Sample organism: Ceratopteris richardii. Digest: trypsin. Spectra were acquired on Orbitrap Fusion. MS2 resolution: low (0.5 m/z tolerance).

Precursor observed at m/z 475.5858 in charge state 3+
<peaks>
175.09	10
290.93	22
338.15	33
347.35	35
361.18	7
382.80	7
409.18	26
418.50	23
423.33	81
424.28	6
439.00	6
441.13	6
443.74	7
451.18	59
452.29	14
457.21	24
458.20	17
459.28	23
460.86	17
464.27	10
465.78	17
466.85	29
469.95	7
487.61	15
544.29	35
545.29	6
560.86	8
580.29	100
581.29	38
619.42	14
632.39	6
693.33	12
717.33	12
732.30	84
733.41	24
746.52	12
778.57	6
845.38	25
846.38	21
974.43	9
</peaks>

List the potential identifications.
#1 KPYDDLLELYR (99%)

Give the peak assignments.
580.29  y4
732.30  b6
423.33  b7 2+
451.18  y3
581.29  y4 13C
347.35  y5 2+
544.29  b9 2+
338.15  y2
845.38  b7
733.41  b6 13C
487.61  b8 2+
452.29  y3 13C
693.33  y5
175.09  y1
974.43  b8
361.18  a3

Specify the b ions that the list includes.
b6, b7, b8 and b9.

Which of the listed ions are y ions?
y1, y2, y3, y4 and y5.